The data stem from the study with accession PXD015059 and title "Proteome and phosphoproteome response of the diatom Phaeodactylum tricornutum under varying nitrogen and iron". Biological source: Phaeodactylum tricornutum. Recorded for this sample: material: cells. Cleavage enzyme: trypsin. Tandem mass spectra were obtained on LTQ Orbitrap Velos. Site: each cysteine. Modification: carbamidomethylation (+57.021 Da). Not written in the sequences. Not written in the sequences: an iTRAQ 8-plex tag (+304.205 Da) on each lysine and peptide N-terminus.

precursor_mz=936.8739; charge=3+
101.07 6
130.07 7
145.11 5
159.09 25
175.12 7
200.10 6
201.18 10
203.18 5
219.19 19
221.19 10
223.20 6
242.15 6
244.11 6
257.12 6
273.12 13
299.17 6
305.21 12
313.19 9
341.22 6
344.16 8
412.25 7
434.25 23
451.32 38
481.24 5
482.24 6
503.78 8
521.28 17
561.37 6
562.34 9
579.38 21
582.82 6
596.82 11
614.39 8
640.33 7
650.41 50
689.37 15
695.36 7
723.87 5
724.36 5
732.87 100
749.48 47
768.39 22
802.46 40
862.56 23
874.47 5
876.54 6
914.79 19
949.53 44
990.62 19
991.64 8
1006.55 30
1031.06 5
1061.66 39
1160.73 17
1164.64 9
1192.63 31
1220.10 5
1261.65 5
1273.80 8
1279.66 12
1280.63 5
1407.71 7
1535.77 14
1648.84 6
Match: ESPALFGWSQGALVAQLVAQK
Posterior probability: 0.90
Runners-up: none
Elemental formula: C115[13C]14H206N32[15N]2O35
Bond coverage: 18 of 20
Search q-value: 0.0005
Protein: AB hydrolase-1 domain-containing protein (PTTT1_LOCUS54450, A0A8J9X9G7)
Neutral mass: 2807.600 Da
Order not fixed by the main ion series: P3-A4, G11-A12
Labelled peaks: 451.32: y1+ | 579.38: y2+ | 650.41: y3+ | 749.48: y4+ | 862.56: y5+ | 990.62: y6+ | 1061.66: y7+ | 1160.73: y8+ | 1273.80: y9+ | 434.25: b1+ | 521.28: b2+ | 689.37: b4+ | 802.46: b5+ | 949.53: b6+ | 1006.55: b7+ | 1192.63: b8+ | 1279.66: b9+ | 1407.71: b10+ | 1535.77: b12+ | 1648.84: b13+ | 562.34: y2-NH3+ | 1261.65: b9-H2O+ | 1164.64: a8+ | 200.10: int(AQ) | 242.15: int(QL) | 244.11: int(GW) | 257.12: int(QGA) | 273.12: int(SQG) | 299.17: int(VAQ) | 313.19: int(AQL) | 341.22: int(QLV) | 344.16: int(SQGA) | 412.25: int(LVAQ) | 101.07: imm(Q) | 159.09: imm(W) | 305.21: tag ion